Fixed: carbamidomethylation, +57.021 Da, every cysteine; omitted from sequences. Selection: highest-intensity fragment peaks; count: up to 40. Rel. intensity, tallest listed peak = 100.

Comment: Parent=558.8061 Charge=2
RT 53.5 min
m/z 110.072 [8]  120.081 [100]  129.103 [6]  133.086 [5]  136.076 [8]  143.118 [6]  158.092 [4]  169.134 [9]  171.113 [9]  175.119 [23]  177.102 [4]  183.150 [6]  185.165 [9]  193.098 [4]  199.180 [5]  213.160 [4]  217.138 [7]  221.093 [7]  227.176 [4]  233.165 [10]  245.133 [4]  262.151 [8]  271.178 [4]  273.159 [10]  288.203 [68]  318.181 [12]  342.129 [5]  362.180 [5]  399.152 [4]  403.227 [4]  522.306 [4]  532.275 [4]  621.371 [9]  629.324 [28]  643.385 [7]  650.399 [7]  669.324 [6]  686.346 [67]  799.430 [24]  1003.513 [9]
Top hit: LGFLGPEDLR
Confidence: 99%
Mods: none
Calculated mass: 1115.5975 Da
Error: +0.1 ppm
Intensity explained: 72%
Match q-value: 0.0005
Protein's organism: Mus musculus
Measured neutral mass: 1115.598 Da
Termini: one end was not made by the enzyme
Residues the ladder does not order: none
What each peak is:
- 120.081: F immonium
- 288.203: y2
- 686.346: y6
- 629.324: y5
- 799.430: y7
- 175.119: y1
- 318.181: b3
- 1003.513: y9
- 171.113: b2
- 143.118: a2
- 669.324: y6-NH3
- 342.129: int(PED)
- 399.152: int(GPED)
- 532.275: y4
- 271.178: y2-NH3
- 403.227: y3
- 158.092: y1-NH3

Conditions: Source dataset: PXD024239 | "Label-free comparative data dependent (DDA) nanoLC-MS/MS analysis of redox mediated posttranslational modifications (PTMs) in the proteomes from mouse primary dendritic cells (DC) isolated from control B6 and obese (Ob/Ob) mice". The sample under study is from Mus musculus. Splenic dendritic cells (Flt3-L expanded) lysed; reduced (TCEP), alkylated (iodoacetamide), digested with Lys-C, trypsin and Glu-C; C18 desalted. Easy nLC 1000, 120 min gradient, Q Exactive HF positive DDA top15 HCD; technical duplicates. Protease used: trypsin. Mass spectrometer used: Q Exactive HF.